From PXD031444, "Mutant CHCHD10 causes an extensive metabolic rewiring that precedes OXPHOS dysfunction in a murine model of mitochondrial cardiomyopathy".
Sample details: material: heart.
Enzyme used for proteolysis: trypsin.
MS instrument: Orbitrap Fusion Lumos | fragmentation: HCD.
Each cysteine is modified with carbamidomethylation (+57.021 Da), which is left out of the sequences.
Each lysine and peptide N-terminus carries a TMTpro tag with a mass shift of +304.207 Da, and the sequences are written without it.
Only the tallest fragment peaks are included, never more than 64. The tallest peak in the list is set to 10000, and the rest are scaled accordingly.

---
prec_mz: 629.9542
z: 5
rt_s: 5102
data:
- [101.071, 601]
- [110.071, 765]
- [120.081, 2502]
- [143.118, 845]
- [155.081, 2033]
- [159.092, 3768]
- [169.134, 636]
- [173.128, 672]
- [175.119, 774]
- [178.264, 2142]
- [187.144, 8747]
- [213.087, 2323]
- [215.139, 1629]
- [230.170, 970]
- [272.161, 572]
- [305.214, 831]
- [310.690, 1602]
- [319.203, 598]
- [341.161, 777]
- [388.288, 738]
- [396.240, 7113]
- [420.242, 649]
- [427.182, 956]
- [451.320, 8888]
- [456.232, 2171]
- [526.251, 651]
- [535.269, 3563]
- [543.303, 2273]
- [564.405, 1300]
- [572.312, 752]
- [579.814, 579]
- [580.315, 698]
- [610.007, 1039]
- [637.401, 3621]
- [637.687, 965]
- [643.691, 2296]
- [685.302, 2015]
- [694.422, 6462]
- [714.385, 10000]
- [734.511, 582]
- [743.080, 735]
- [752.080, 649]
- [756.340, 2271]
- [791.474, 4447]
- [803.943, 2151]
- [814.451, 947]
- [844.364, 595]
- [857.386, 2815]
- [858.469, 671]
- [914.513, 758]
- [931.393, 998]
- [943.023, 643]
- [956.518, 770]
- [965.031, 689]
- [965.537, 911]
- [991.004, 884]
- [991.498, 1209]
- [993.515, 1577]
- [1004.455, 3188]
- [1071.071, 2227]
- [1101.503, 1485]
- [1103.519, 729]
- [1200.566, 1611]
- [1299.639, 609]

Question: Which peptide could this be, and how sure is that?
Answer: DDFRKELDSITPDITPGWK
Match confidence: 0.99

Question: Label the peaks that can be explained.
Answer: [(120.081, "immonium F"), (155.081, "internal PG"), (159.092, "immonium W"), (187.144, "internal IT-CO"), (213.087, "internal PD"), (215.139, "internal IT"), (305.214, "intact tag"), (310.690, "y2-NH3^2"), (319.203, "y2^2"), (341.161, "internal PGW"), (396.240, "y4^2"), (420.242, "b1"), (451.320, "y1"), (535.269, "b2"), (543.303, "b8^3"), (572.312, "b9^3"), (610.007, "b10^3"), (637.401, "y2"), (643.691, "b11^3"), (694.422, "y3"), (714.385, "b13^3"), (752.080, "b14^3"), (791.474, "y4"), (814.451, "b8^2"), (914.513, "b10^2"), (956.518, "b11-NH3^2"), (965.031, "b11^2"), (965.537, "b11^2+i"), (1071.071, "b13^2")]

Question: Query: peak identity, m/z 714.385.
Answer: m/z 714.385 is identified as b13^3, representing the first 13 residues (DDFRKELDSITPD), charge 3+.

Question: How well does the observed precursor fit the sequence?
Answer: The computed m/z is 629.9528; the error is therefore +2.2 ppm.